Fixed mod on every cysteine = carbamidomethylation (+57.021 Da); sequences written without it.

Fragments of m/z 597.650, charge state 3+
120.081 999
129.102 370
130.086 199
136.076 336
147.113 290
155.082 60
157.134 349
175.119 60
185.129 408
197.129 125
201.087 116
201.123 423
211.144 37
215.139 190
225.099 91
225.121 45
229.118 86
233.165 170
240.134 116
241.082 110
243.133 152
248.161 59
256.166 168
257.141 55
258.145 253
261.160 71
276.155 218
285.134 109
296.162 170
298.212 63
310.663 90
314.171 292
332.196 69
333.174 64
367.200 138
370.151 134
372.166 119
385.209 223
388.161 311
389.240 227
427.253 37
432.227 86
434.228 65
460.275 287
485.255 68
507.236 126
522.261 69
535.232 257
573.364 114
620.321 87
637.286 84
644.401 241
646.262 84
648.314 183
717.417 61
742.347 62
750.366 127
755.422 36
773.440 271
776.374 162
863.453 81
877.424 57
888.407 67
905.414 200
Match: YSHFLQEIEALALEK
Match confidence: near certain, 99%
Modifications: none | Elemental formula: C83H127N19O25 | Matched intensity: 78% | Cleavages seen: 12 of 14 | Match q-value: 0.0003 | Protein match: RNB-like family protein (TDE_1371, Q73MY5) | Location: 169-183 | Species: Treponema denticola | Neutral mass: 1789.928 Da | Order not fixed by the main ion series: Y1-H3
Assignments: 120.08 = F immonium, 129.10 = y1-H2O, 130.09 = y1-NH3, 136.08 = Y immonium, 147.11 = y1, 157.13 = int AL-CO, 185.13 = int AL, 201.09 = int EA, 215.14 = int EI-CO, 225.10 = int SH, 225.12 = int EI-H2O, 233.17 = int FL-CO, 243.13 = int EI, 256.17 = int ALA, 257.14 = int HF-CO, 258.15 = y2-H2O, 261.16 = int FL, 276.16 = y2, 285.13 = int HF, 296.16 = int IEA-H2O, 298.21 = int LAL, 314.17 = int IEA, 370.15 = b3-H2O, 372.17 = int SHF, 385.21 = int EALA, 388.16 = b3, 389.24 = y3, 427.25 = int IEAL, 460.28 = y4, 507.24 = a4, 535.23 = b4, 573.36 = y5, 620.32 = a5, 644.40 = y6, 648.31 = b5, 755.42 = y7-H2O, 773.44 = y7, 776.37 = b6, 877.42 = a7, 905.41 = b7

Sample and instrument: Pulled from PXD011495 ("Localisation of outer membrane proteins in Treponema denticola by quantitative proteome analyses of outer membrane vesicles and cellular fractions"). Species of origin: Treponema denticola ATCC 35405. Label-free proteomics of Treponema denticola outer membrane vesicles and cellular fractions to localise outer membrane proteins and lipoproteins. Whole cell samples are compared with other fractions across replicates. Sample conditions: strain: ATCC 35405. The digest was prepared with trypsin. Instrument: Q Exactive; fragmentation: HCD.